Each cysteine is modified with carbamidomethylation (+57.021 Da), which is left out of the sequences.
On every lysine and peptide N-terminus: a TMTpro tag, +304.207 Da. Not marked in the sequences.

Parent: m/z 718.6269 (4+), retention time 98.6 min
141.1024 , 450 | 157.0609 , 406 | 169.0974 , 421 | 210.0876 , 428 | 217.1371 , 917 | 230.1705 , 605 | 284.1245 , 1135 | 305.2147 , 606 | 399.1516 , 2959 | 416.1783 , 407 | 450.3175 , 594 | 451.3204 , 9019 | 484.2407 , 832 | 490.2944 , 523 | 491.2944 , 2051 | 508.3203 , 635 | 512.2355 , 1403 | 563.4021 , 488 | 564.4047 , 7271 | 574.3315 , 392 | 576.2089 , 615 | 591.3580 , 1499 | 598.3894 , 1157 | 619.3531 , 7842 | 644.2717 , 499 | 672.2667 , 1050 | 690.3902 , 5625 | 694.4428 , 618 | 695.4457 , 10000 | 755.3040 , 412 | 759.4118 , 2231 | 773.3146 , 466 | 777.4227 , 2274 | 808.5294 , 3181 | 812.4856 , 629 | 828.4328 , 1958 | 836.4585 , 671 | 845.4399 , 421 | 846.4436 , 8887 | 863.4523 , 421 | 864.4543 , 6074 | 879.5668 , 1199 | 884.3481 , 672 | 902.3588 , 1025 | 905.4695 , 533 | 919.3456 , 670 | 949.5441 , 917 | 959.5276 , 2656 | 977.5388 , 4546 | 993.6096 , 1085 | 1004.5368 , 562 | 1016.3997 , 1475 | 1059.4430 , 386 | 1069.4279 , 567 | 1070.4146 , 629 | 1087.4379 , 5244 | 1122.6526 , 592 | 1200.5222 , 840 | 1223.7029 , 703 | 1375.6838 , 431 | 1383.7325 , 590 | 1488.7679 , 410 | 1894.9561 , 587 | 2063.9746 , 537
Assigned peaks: 141.1024 -> internal-PA-CO; 169.0974 -> internal-PA; 284.1245 -> internal-PAD; 305.2147 -> whole tag; 399.1516 -> internal-PADD; 416.1783 -> internal-TENA; 451.3204 -> y1; 491.2944 -> b1; 512.2355 -> internal-PADDL; 564.4047 -> y2; 591.3580 -> a2; 619.3531 -> b2; 672.2667 -> internal-PADDLC; 690.3902 -> b3; 695.4457 -> y3; 759.4118 -> b4-H2O; 777.4227 -> b4; 808.5294 -> y4; 836.4585 -> a5; 846.4436 -> b5-H2O; 864.4543 -> b5; 879.5668 -> y5; 949.5441 -> a6; 959.5276 -> b6-H2O; 977.5388 -> b6; 993.6096 -> y6; 1122.6526 -> y7; 1223.7029 -> y8; 1375.6838 -> b10; 1383.7325 -> y9; 1488.7679 -> b11; 1894.9561 -> y14; 2063.9746 -> b16
Possible peptides:
* WQASSLPADDLCTENAIMLK	99%
Modifications: only the fixed ones
Chemical formula: C113[13C]14H205N27[15N]4O39S2
Matched intensity: 78%
Bonds covered: 16 of 19
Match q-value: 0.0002
Measured neutral mass: 2870.478 Da

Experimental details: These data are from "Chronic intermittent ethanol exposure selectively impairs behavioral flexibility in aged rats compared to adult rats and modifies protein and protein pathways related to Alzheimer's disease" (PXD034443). The sample analysed here came from Rattus norvegicus. Sample conditions: material: hippocampus; time: young adult (8 weeks old at start); tmt mix: ethanol gavage and water gavage rats; fraction: 2. Peptides were generated by digestion with trypsin. Recorded on Q Exactive HF.